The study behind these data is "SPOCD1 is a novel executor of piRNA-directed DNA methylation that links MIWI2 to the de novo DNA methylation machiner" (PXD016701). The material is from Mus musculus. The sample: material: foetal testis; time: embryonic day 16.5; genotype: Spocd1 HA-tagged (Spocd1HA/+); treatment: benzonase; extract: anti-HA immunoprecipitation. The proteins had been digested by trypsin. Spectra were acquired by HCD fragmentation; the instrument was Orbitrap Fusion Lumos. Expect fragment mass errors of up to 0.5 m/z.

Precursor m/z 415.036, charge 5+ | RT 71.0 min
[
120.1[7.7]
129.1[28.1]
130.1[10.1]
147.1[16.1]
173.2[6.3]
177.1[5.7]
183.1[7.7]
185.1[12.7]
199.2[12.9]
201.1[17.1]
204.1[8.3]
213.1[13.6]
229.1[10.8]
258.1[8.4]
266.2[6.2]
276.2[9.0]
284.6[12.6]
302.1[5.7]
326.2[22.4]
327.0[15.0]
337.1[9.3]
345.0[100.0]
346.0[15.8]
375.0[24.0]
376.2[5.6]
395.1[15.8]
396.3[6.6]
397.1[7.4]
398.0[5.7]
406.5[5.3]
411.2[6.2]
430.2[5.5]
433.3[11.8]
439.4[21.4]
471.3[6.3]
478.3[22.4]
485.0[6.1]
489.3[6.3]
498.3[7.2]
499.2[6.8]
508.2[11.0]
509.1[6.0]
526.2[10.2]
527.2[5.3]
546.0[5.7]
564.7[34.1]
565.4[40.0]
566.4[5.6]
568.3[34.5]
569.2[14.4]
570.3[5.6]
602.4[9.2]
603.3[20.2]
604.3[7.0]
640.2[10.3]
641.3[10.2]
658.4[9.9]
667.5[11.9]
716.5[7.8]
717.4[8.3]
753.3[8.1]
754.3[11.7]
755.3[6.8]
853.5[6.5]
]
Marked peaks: 147.1 [y(1) +K], 204.1 [y(2) +G], 471.3 [y(5) +GPI], 568.3 [y(6) +P], 546.0 [y(10)²⁺], 603.3 [y(11)²⁺ +N], 667.5 [y(12)²⁺ +E], 326.2 [b(3) +LPD], 526.2 [b(5) +LS], 129.1 [y(1)-H2O], 508.2 [b(5)-H2O], 183.1 [a(2)], 439.4 [b(4) or y(12)-H2O³⁺], 569.2 [y(6) isotope]
Proposed sequence: LPDLSLVENKEHKPGPIGK
Confidence: 0.99
Modifications: none
Molecular formula: C93H155N25O28
Theoretical neutral mass: 2070.1473 Da
Matched intensity: 26%
Bond coverage: 9 of 18
Source protein: Protein PRRC2C (Prrc2c, Q3TLH4)
Protein positions: 2053-2071
Protein's organism: Mus musculus
Precursor neutral mass: 2070.144 Da